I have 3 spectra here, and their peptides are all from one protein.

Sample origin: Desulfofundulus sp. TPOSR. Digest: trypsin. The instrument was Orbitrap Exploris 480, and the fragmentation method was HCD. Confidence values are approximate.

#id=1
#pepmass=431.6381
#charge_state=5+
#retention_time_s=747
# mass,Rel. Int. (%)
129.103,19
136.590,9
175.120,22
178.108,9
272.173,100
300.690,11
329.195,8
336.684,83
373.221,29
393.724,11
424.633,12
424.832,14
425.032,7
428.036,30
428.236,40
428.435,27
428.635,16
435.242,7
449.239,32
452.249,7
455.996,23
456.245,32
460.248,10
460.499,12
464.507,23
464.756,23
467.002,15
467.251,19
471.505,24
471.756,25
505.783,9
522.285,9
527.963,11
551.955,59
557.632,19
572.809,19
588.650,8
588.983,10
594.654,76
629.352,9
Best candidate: PRFRDPQLTSRPSDKTPR
Match probability: 99%
Peak annotations: 272.17 is y2, 336.68 is b5^2, 594.65 is b15^3, 551.96 is b14^3, 428.24 is p-17^5, 449.24 is b7^2, 428.04 is p-18^5, 373.22 is y3, 428.44 is p-17^5 13C, 175.12 is y1, 572.81 is y10^2, 428.64 is p-17^5 13C2, 522.29 is y9^2, 178.11 is y3-18^2, 136.59 is y2^2, 505.78 is b8^2, 629.35 is y11^2, 452.25 is b11^3

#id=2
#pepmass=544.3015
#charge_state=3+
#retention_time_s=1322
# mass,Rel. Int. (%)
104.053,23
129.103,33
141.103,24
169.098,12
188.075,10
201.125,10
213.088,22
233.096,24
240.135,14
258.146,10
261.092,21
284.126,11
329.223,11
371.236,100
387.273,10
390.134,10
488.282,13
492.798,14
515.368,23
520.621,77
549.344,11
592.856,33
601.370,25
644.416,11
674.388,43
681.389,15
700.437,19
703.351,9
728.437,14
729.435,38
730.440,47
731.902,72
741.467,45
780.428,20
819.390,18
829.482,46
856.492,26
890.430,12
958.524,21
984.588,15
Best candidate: APDYSIKDPEKLVR
Match probability: 99%
Peak annotations: 371.24 is y6^2, 520.62 is y13^3, 731.90 is y12^2, 741.47 is y6, 674.39 is y11^2, 592.86 is y10^2, 856.49 is y7, 141.10 is a2, 515.37 is y4, 213.09 is int PD, 780.43 is y13^2, 984.59 is y8, 240.14 is int EK-18, 492.80 is y8^2, 169.10 is b2, 890.43 is b8, 549.34 is y9^2, 329.22 is int SIK, 644.42 is y5, 284.13 is b3, 387.27 is y3, 201.13 is int SI, 258.15 is int EK

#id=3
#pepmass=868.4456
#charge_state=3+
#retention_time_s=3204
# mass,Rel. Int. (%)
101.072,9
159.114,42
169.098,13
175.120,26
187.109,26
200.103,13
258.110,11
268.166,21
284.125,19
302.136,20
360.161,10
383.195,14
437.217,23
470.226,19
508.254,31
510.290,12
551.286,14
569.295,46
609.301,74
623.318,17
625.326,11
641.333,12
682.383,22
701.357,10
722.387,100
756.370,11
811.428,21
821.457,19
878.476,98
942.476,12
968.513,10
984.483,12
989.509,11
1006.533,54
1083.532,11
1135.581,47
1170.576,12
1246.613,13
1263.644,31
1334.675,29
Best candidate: SVDPAVLEMIDVAQEQGVITAFDR
Match probability: 99%
Peak annotations: 722.39 is y6, 878.48 is y8, 609.30 is y5, 1006.53 is y9, 1135.58 is y10, 569.30 is b6, 159.11 is a2, 508.25 is y4, 1263.64 is y11, 1334.68 is y12, 187.11 is b2, 175.12 is y1, 437.22 is y3, 682.38 is b7, 268.17 is int PAV, 811.43 is b8, 302.14 is b3, 470.23 is b5, 821.46 is y7, 284.13 is b3-18, 623.32 is y11-18^2, 383.20 is int VDPA, 551.29 is b6-18, 200.10 is int AQ, 169.10 is b2-18, 1246.61 is y11-17, 1170.58 is b11, 641.33 is int PAVLEM, 258.11 is int QE, 989.51 is y9-17, 360.16 is int MID, 101.07 is immonium Q

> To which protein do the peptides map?
Carbon monoxide dehydrogenase (SAMN02745219_00981, A0A1M6DNC7, Desulfofundulus thermosubterraneus).

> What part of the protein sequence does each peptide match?
PRFRDPQLTSRPSDKTPR (2-19), SVDPAVLEMIDVAQEQGVITAFDR (29-52), APDYSIKDPEKLVR (133-146).

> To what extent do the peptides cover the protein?
They cover 8% of the protein, 56 of its 673 residues.